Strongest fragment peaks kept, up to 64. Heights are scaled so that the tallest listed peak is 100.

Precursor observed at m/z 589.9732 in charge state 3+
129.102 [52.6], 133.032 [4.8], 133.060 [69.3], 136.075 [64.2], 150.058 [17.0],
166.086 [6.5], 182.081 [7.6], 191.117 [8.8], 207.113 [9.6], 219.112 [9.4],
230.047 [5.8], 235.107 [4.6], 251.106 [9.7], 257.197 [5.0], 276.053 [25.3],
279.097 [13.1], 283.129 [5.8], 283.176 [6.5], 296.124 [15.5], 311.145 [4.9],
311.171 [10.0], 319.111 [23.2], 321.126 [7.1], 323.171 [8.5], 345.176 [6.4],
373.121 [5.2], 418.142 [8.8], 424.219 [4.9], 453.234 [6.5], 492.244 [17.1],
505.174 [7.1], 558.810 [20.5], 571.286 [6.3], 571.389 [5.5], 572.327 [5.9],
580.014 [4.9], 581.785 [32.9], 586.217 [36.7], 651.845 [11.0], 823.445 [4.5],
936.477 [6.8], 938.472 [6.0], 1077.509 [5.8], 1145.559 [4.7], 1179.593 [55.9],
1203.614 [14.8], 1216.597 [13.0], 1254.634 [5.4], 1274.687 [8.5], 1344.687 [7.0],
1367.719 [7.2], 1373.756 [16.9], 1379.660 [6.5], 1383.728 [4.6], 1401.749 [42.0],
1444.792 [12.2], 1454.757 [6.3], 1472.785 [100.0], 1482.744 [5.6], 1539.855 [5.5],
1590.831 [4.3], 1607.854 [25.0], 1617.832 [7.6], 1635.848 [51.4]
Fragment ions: {"133.060": "y1 +N", "296.124": "y2 +Y", "257.197": "b2 +KK", "129.102": "b2++", "1203.614": "b9", "651.845": "b10++ +V", "1401.749": "b11 +V", "1472.785": "b12 +A", "1635.848": "b13 +Y", "279.097": "y2-NH3", "938.472": "y8-NH3", "1383.728": "b11-H2O", "1617.832": "b13-H2O", "1373.756": "a11", "1444.792": "a12", "1607.854": "a13", "207.113": "int(SF-CO)", "235.107": "int(SF)", "136.075": "immonium Y"}
Match: KKYTEYSFRVVAYN (90%)
Modifications: none; Elemental formula: C83H122N20O23; Monoisotopic mass: 1766.8992 Da; Bond coverage: 6 of 13; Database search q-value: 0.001; Protein: Neogenin (NEO1, Q92859); Protein's organism: Homo sapiens; Order not fixed by the main ion series: Y3-R9

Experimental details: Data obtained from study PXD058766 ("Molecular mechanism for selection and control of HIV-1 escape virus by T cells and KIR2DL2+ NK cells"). Species listed for the study: Homo sapiens and Human immunodeficiency virus 1. The sample: strain: CD4.221-C*12:02; material: B lymphoblastoid cells; treatment: HIV-1 NL4-3 infection; genotype: virus wild type; time: 3 days post infection; extract: HLA class I peptides (W6/32 immunoprecipitation); fraction: odd fraction pool. No protease digestion was performed before the peptides were measured. The measurements were made on Q Exactive HF.